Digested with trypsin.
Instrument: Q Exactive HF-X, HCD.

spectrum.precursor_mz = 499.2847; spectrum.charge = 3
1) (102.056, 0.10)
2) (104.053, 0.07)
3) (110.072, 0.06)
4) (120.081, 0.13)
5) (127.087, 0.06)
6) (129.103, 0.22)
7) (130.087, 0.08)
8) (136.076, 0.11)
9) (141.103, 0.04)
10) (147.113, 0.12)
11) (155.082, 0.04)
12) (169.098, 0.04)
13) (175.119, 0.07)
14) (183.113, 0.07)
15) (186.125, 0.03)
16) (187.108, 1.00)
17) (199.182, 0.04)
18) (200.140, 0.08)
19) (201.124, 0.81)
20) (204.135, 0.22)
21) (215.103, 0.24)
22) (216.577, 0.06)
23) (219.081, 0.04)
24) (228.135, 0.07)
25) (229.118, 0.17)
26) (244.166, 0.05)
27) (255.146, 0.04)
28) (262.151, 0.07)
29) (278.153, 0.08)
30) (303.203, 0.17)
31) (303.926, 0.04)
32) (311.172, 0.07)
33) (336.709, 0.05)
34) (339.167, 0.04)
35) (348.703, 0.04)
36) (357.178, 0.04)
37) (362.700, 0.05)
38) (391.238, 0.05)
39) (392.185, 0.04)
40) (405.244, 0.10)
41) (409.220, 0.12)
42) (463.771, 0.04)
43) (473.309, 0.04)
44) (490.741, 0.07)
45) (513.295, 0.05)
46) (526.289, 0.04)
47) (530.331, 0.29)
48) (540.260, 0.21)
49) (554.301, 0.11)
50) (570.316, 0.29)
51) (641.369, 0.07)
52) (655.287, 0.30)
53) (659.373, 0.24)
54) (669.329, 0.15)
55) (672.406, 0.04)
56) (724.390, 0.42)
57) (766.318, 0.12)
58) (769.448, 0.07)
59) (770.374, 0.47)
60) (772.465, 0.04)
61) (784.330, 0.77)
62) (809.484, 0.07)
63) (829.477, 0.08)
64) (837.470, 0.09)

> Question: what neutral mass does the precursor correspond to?
1494.832 Da [(m/z − 1.00728) × 3].

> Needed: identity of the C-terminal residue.
That is lysine (K).

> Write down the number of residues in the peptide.
The peptide has 15 residues.

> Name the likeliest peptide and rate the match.
VRAWGPGLEGGIVGK
Assignment confidence: 99%

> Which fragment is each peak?
- y2-NH3, 187.108
- b7, 724.390
- b5, 570.316
- y6, 530.331
- y7, 659.373
- y2, 204.135
- y1-H2O, 129.103
- y3, 303.203
- b2-NH3²⁺, 120.081
- y1, 147.113
- imm(E), 102.056
- b8, 837.470
- y9, 829.477
- y1-NH3, 130.087
- GGI internal, 228.135
- y7-H2O, 641.369
- a8, 809.484
- b4, 513.295
- b7²⁺, 362.700
- y10²⁺, 463.771
- y5, 473.309
- y8, 772.465
- GLEG internal, 357.178
- y2-H2O, 186.125